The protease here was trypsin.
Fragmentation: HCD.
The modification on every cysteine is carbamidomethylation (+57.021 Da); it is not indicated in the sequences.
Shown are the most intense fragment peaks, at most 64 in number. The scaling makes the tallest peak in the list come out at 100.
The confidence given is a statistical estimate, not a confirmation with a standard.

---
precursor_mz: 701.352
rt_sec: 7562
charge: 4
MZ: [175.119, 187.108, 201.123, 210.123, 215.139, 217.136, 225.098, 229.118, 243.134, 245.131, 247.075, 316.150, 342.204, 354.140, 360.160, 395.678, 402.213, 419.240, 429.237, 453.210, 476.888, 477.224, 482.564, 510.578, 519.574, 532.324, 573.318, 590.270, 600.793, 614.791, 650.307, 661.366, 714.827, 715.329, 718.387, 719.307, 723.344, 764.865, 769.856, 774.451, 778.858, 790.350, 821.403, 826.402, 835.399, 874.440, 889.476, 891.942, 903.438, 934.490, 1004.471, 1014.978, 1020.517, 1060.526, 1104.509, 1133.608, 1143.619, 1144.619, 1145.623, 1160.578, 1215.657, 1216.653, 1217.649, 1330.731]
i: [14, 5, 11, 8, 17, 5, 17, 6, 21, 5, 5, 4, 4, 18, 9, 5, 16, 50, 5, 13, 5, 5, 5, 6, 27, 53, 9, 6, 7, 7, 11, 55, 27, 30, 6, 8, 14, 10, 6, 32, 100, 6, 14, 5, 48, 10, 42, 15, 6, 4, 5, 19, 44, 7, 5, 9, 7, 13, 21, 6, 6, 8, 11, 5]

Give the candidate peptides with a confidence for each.
SHEVHEALTSHAEQILMDLELPFR
Certainty: confident, 99%

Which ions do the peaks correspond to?
- y1, 175.119
- internal-EV-CO, 201.123
- y3²⁺, 210.123
- internal-LT, 215.139
- internal-LM-CO, 217.136
- b2, 225.098
- internal-EV, 229.118
- internal-LE, 243.134
- internal-LM, 245.131
- internal-MD, 247.075
- b3, 354.140
- b6²⁺, 360.160
- b7²⁺, 395.678
- y3-NH3, 402.213
- y3, 419.240
- b4, 453.210
- b13³⁺, 476.888
- b13³⁺ M+1, 477.224
- b14³⁺, 519.574
- y4, 532.324
- b5, 590.270
- b11²⁺, 614.791
- b12²⁺, 650.307
- y5, 661.366
- b13²⁺, 714.827
- b13²⁺ M+1, 715.329
- b6, 719.307
- b14-H2O²⁺, 769.856
- y6, 774.451
- b14²⁺, 778.858
- b7, 790.350
- b15-H2O²⁺, 826.402
- b15²⁺, 835.399
- y7, 889.476
- b16²⁺, 891.942
- b8, 903.438
- b9, 1004.471
- b18²⁺, 1014.978
- y8, 1020.517
- y9, 1133.608

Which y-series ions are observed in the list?
y1, y3, y4, y5, y6, y7, y8 and y9.

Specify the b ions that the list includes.
b2, b3, b4, b5, b6, b7, b8, b9, b11, b12, b13, b14, b15, b16 and b18.

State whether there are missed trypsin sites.
Missed cleavages: none.

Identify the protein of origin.
Serine--tRNA ligase (serS, Q6MRK1, Bdellovibrio bacteriovorus), residues 302 to 325.